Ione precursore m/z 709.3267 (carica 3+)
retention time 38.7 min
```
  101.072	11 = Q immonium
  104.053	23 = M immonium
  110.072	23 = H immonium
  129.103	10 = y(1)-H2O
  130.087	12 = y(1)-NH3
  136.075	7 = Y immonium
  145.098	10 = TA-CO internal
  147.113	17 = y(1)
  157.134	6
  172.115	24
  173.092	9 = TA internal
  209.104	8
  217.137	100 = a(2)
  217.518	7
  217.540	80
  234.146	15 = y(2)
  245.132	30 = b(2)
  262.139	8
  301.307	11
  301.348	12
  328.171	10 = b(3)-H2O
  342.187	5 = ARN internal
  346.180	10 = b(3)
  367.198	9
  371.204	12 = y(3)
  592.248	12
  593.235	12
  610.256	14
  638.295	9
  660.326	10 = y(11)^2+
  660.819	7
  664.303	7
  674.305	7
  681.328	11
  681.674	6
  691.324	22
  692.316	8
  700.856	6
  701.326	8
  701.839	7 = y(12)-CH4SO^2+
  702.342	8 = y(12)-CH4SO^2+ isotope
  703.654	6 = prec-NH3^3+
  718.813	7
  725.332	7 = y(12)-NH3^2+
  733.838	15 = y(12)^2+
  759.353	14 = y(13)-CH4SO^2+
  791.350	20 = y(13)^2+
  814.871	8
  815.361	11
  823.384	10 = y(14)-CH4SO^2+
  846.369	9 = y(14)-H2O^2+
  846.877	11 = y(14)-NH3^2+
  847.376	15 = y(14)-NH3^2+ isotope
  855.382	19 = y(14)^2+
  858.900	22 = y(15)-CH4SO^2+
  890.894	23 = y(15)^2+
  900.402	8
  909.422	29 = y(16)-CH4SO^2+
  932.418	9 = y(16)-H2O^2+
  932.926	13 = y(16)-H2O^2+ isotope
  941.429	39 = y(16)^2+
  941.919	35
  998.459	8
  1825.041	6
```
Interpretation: MLTAQDM(ox)SYDEARNLHSK (99%)
Calculated mass: 2124.9568 Da; Bonds covered: 9 of 17; Observed mass: 2124.958 Da; Residues the ladder does not order: M1-L2, S8-L15

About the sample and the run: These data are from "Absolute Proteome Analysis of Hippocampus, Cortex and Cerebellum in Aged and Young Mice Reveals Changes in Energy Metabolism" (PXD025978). Species sampled: Mus musculus. Label-free total protein approach proteomics comparing young (1 month) and aged (22 month) mouse brains. Hippocampus, frontal cortex and cerebellum from five animals per age group were analysed to assess age-related changes in energy metabolism and neurotransmission proteins. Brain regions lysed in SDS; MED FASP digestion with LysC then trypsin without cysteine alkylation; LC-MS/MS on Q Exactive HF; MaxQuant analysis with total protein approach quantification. Conditions of this sample: strain: C57BL/10J; extract: SDS lysate, MED FASP LysC and trypsin digest. Proteolysis: trypsin. Instrument: Q Exactive HF (fragmentation by HCD).